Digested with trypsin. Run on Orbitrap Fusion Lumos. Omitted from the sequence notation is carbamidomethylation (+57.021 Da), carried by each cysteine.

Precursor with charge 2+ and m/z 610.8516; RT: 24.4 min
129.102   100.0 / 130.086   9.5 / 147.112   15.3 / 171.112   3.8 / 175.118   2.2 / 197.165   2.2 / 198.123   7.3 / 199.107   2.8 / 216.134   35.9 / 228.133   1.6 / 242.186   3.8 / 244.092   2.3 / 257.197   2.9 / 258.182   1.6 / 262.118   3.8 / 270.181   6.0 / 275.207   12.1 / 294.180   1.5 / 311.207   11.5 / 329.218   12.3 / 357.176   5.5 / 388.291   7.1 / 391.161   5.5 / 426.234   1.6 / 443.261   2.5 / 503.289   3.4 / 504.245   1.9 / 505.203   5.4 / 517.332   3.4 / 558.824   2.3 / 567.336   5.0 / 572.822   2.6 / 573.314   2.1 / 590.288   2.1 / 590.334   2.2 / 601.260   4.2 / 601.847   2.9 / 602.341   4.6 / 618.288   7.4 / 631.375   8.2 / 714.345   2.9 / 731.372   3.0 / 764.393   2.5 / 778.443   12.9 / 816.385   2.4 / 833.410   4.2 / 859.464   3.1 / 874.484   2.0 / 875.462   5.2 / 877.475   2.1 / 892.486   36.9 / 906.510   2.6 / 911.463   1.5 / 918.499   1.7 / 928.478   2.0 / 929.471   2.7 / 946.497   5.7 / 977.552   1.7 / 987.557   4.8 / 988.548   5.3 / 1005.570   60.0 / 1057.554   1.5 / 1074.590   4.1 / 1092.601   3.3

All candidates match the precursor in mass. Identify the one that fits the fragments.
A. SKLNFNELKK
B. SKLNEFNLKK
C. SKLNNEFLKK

A; SKLNFNELKK.

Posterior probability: 0.99
Marked peaks: y1 147.11, y2 275.21, y3 388.29, y4 517.33, y5 631.38, y6 778.44, y7 892.49, y8 1005.57, y8++ 503.29, y9++ 567.34, b2 216.13, b3 329.22, b4 443.26, b7 833.41, b8 946.50, b9 1074.59, y1-H2O 129.10, y1-NH3 130.09, y2-H2O 257.20, y2-NH3 258.18, y7-H2O 874.48, y7-NH3 875.46, y8-H2O 987.56, y8-NH3 988.55, y9-NH3++ 558.82, b2-H2O 198.12, b2-NH3 199.11, b3-H2O 311.21, b4-NH3 426.23, b7-NH3 816.39, b8-H2O 928.48, b8-NH3 929.47, a8 918.50, precursor-H2O++ 601.85, precursor-NH3++ 602.34, internal LN 228.13, internal KL 242.19, internal NE 244.09, internal NF 262.12, internal NEL 357.18, internal FNE 391.16, internal FNEL 504.25, internal NFNE 505.20